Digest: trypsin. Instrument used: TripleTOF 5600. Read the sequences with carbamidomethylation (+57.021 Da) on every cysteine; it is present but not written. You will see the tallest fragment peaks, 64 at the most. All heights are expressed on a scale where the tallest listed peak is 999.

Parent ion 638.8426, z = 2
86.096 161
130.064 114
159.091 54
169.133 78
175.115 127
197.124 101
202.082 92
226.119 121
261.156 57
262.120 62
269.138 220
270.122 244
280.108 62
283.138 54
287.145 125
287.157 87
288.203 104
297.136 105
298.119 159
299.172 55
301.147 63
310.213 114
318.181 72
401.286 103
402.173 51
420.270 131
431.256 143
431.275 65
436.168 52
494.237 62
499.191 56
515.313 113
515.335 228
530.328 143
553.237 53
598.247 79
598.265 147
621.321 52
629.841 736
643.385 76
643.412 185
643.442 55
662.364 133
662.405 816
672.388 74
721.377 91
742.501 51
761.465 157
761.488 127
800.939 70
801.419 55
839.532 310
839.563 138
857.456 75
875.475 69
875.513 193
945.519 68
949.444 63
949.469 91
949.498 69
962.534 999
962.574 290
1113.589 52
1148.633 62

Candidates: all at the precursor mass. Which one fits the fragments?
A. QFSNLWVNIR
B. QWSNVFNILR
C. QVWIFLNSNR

QWSNVFNILR, candidate B. b and y ions with a match: 2 for A, 9 for B and 1 for C.

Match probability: 99%
Labelled peaks: 86.096 (immonium L/I) | 159.091 (immonium W) | 202.082 (SN internal) | 262.120 (FN internal) | 287.145 (a2) | 288.203 (y2) | 297.136 (b2-H2O) | 298.119 (b2-NH3) | 401.286 (y3) | 402.173 (b3) | 499.191 (b4-NH3) | 515.335 (y4) | 598.265 (b5-NH3) | 629.841 (prec-H2O 2+) | 662.405 (y5) | 761.465 (y6) | 875.513 (y7) | 945.519 (y8-NH3) | 962.534 (y8) | 1148.633 (y9)